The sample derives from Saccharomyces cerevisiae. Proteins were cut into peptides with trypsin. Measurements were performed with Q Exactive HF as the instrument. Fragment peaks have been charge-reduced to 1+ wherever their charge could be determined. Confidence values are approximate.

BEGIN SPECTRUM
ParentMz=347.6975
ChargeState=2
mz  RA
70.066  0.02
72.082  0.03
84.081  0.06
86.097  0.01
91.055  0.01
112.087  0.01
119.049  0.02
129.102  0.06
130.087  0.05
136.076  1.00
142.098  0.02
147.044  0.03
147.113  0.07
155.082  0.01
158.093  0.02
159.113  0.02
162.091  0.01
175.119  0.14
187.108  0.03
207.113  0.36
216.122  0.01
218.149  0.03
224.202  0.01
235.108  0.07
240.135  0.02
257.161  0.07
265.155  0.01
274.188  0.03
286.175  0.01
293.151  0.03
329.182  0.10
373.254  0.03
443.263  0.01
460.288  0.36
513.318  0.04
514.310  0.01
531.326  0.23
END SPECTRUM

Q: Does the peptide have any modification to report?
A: No.

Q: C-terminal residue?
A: It is lysine (K).

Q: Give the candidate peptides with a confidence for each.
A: YAKGGAK
Posterior probability: 0.90

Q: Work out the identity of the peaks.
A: 84.08 is imm(K-NH3), 129.10 is y1-H2O, 130.09 is y1-NH3, 136.08 is imm(Y), 147.11 is y1, 207.11 is a2, 218.15 is y2, 235.11 is b2, 257.16 is y3-H2O, 443.26 is y5-NH3, 460.29 is y5, 531.33 is y6

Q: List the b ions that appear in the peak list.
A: b2.

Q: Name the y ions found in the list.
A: y1, y2, y5 and y6.

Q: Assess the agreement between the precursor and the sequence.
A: Theory gives m/z 347.6978; the error is then -0.8 ppm.